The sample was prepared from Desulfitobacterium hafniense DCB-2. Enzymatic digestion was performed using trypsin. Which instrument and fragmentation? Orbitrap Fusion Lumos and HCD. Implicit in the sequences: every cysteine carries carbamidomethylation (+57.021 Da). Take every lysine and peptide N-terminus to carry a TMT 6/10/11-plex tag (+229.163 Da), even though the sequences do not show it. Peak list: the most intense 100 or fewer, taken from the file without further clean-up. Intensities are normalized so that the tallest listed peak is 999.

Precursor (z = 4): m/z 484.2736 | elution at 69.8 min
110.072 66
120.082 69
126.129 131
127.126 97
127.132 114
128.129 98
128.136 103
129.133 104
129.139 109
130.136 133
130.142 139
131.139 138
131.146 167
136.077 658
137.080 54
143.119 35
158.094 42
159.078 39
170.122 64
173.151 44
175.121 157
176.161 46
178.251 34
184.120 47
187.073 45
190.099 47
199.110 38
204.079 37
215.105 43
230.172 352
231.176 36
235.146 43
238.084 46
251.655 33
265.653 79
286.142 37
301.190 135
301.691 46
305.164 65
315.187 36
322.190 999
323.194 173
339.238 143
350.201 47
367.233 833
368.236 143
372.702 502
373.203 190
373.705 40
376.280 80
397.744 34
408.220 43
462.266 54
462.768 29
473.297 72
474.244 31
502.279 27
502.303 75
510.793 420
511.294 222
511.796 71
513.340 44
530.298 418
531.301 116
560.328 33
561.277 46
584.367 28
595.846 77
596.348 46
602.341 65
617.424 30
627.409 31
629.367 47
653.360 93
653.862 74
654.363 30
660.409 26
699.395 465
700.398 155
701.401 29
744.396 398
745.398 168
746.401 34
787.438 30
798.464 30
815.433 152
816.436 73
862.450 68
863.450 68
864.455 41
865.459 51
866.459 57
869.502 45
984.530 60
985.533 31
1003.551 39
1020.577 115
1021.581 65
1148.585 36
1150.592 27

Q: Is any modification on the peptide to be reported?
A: Negative.

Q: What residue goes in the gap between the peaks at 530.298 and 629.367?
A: gap=99.069; residue=valine (V); residue mass=99.068

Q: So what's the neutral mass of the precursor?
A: With 1.00728 as the proton mass, (m/z − 1.00728) × 4 = 1933.065 Da.

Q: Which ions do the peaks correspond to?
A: 175.12 y1 | 322.19 y2 | 397.74 y4++ | 462.27 y5++ | 1020.58 y6 | 510.79 y6++ | 560.33 y7++ | 595.85 y8++ | 653.36 y9++ | 367.23 b1 | 184.12 b1++ | 530.30 b2 | 265.65 b2++ | 629.37 b3 | 315.19 b3++ | 744.40 b4 | 372.70 b4++ | 815.43 b5 | 408.22 b5++ | 158.09 y1-NH3 | 305.16 y2-NH3 | 1003.55 y6-NH3 | 502.28 y6-NH3++ | 339.24 a1 | 502.30 a2 | 787.44 a5 | 159.08 int. DA-CO | 187.07 int. DA | 215.11 int. VD | 286.14 int. VDA | 473.30 int. KD | 584.37 int. PEK | 602.34 int. EKD | 699.40 int. PEKD | 110.07 Imm-H | 120.08 Imm-F | 136.08 Imm-Y | 230.17 cleaved tag | 126.13 reporter | 127.13 reporter | 127.13 reporter | 128.13 reporter | 128.14 reporter | 129.13 reporter | 129.14 reporter | 130.14 reporter | 130.14 reporter | 131.14 reporter | 131.15 reporter | 137.08 Imm-Y 13C | 231.18 cleaved tag 13C | 323.19 y2 13C | 368.24 b1 13C | 373.20 b4++ 13C | 373.71 b4++ 13C2 | 462.77 y5++ 13C | 511.29 y6++ 13C | 511.80 y6++ 13C2 | 531.30 b2 13C | 596.35 y8++ 13C | 653.86 y9++ 13C | 654.36 y9++ 13C2 | 700.40 int. PEKD 13C | 701.40 int. PEKD 13C2 | 745.40 b4 13C | 746.40 b4 13C2 | 816.44 b5 13C | 1021.58 y6 13C

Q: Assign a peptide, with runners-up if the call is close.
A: HYVDAVPEKDFR
Conf.: 99%

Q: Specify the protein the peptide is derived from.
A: Proline--tRNA ligase (proS, B8FR28), residues 368 to 379.